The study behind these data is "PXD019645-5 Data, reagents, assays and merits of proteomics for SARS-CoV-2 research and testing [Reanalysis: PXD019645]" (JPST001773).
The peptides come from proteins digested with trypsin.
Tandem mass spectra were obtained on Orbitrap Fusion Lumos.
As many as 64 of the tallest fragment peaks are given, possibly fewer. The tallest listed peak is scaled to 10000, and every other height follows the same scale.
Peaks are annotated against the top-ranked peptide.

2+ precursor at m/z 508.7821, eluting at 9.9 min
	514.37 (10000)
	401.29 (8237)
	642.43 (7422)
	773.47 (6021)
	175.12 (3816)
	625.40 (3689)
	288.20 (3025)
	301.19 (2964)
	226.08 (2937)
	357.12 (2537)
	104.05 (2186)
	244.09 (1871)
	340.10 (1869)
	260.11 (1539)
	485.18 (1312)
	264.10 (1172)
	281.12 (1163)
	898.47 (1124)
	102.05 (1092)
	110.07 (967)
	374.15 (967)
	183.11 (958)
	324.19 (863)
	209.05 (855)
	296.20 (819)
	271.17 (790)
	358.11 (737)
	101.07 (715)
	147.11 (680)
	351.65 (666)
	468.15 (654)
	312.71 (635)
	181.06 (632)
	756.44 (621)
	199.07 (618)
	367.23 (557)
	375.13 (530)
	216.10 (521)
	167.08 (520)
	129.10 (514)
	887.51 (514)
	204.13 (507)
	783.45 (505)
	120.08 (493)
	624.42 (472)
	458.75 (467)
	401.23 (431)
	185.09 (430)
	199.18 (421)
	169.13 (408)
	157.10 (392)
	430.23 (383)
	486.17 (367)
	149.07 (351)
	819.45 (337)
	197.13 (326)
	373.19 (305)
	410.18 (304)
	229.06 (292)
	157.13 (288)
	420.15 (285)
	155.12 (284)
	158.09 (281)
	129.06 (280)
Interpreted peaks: y4 at 514.37, y3 at 401.29, y5 at 642.43, y6 at 773.47, y1 at 175.12, y5-NH3 at 625.40, y2 at 288.20, b2-H2O at 226.08, b3-H2O at 357.12, M immonium at 104.05, b2 at 244.09, int(MQ) at 260.11, b4-H2O at 485.18, a1 at 102.05, int(NMQ) at 374.15, y2-NH3 at 271.17, b3-NH3 at 358.11, Q immonium at 101.07, y6-NH3 at 756.44, b3 at 375.13, a2 at 216.10, y7 at 887.51, b4-NH3 at 486.17, int(MQI) at 373.19, y1-NH3 at 158.09
Best candidate: ENMQILLR
Match probability: 0.99
Mods: none
Mass error: +1.2 ppm
Neutral mass: 1015.550 Da